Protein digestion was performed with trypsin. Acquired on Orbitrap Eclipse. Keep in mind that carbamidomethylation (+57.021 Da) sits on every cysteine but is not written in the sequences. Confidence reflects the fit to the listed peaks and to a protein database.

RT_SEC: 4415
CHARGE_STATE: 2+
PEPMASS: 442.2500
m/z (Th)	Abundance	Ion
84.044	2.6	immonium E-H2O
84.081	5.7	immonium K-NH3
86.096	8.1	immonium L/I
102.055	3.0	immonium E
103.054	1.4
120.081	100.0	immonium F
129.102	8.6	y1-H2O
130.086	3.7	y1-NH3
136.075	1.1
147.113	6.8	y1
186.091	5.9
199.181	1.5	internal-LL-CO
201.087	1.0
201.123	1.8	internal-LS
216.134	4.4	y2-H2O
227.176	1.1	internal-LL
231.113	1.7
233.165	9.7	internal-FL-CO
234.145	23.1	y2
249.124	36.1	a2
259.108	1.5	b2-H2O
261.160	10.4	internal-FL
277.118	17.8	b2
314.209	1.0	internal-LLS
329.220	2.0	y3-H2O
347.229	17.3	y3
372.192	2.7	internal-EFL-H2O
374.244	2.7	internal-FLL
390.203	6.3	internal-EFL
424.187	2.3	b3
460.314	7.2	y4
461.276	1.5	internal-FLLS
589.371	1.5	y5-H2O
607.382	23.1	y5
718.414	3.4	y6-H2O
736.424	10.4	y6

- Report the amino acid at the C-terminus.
  Lysine, written K.

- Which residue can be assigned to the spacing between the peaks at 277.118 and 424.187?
  The observed gap, 147.069, agrees with the residue mass of phenylalanine (F), 147.068.

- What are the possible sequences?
  FEFLLSK (confident)